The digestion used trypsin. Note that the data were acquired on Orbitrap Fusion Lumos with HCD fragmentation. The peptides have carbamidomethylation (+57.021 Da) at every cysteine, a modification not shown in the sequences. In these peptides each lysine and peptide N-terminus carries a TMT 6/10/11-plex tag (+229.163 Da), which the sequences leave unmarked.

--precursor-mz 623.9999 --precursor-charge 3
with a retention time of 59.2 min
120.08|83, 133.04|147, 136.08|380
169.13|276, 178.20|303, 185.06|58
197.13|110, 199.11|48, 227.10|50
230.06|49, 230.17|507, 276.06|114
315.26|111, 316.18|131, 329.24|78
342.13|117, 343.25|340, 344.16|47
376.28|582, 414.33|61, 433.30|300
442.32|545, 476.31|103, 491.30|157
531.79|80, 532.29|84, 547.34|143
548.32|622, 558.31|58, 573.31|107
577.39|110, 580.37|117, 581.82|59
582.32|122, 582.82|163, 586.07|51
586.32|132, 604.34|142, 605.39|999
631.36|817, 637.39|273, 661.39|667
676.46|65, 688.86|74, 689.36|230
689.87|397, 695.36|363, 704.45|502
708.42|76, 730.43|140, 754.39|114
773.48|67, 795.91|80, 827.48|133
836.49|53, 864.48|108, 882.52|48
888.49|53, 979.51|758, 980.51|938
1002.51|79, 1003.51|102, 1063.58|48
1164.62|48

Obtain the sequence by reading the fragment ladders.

The precursor has m/z 623.9999 and charge 3+, which gives a neutral mass of 1868.978 Da.

y series read C-terminus first; origin at water plus a proton (19.018):
y1 376.28: +357.26 = K(+229.16)
y2 491.30: +115.02 = D
y3 548.32: +57.02 = G
y4 695.36: +147.04 = M(+15.99)
Step from the final y ion to the whole peptide (MH+): 1174.63 = an unassigned stretch

Reading the b ions from the N-terminus, with a proton (1.007) as the start:
b1 343.25: +342.24 = L/I with the terminal +229.16
b2 442.32: +99.07 = V
b3 605.39: +163.07 = Y
b4 704.45: +99.06 = V
b5 864.48: +160.03 = C(+57.02)
b6 979.51: +115.03 = D

Across the two ladders, b 979.51 to the complement of y 695.36: 196.12 = possibly P + V (order not shown)

Result: LVYVCD[196.12 Da]M(ox)GDK, incomplete where a mass is shown. Any L could be I.

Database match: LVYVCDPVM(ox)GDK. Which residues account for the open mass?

196.12 Da is PV, whose residues add up to 196.121.
Calculated mass 1868.978 Da; observed 1868.978 Da.

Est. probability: 99%
What each peak is: 376.28 -> y1; 491.30 -> y2; 548.32 -> y3; 695.36 -> y4; 343.25 -> b1; 442.32 -> b2; 605.39 -> b3; 704.45 -> b4; 864.48 -> b5; 979.51 -> b6; 631.36 -> y4-CH4SO; 730.43 -> y5-CH4SO; 827.48 -> y6-CH4SO; 315.26 -> a1; 414.33 -> a2; 577.39 -> a3; 676.46 -> a4; 836.49 -> a5; 169.13 -> int PV-CO; 197.13 -> int PV; 276.06 -> int CD; 344.16 -> int PVM(ox); 133.04 -> immonium C(cam); 136.08 -> immonium Y; 230.17 -> intact tag; 980.51 -> b6 13C
Probable second peptide in the scan: VFANPEDCAGFGK, charge 3, m/z 623.99; its peaks: 433.30 -> y2; 476.31 -> b2; 547.34 -> b3; 580.37 -> y3; 637.39 -> y4; 661.39 -> b4; 708.42 -> y5; 1002.51 -> b7